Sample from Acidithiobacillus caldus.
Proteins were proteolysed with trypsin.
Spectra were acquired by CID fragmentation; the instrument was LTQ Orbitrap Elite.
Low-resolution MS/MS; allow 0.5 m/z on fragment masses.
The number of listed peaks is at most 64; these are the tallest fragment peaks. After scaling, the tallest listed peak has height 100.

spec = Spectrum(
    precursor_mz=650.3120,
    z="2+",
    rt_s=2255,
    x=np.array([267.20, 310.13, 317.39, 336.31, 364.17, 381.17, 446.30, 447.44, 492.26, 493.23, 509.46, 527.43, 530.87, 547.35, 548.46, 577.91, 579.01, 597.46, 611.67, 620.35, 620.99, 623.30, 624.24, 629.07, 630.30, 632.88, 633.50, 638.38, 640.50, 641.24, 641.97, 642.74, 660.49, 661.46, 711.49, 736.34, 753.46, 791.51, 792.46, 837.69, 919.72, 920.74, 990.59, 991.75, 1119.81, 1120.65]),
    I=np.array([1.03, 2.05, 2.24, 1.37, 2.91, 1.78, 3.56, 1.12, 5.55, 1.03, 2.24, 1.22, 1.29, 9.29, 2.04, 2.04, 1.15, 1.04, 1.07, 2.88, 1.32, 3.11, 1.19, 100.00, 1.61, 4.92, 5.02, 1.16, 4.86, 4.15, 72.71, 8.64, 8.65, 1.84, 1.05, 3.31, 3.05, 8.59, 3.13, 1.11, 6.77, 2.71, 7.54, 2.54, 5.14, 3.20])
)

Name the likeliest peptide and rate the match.
[+43.0058]-HEAQMLTEAAR
Reliability: highly likely

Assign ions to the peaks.
317.39 → y3
446.30 → y4
547.35 → y5
660.49 → y6
791.51 → y7
919.72 → y8
990.59 → y9
310.13 → b2
509.46 → b4
640.50 → b5
753.46 → b6
492.26 → b4-17
623.30 → b5-17
736.34 → b6-17
447.44 → y4 isotope
493.23 → b4-17 isotope
548.46 → y5 isotope
624.24 → b5-17 isotope
661.46 → y6 isotope
792.46 → y7 isotope
920.74 → y8 isotope
991.75 → y9 isotope

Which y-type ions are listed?
y3, y4, y5, y6, y7, y8 and y9.

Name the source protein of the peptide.
fructose-bisphosphate aldolase (BAE27_13420, A0A1E7YJN3), residues 149 to 159 (other genes whose proteins hold it: 1).

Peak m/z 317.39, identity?
Ion y3 is the peak at m/z 317.39: the last 3 residues (AAR), charge 1+.

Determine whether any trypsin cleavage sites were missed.
Missed sites: 0.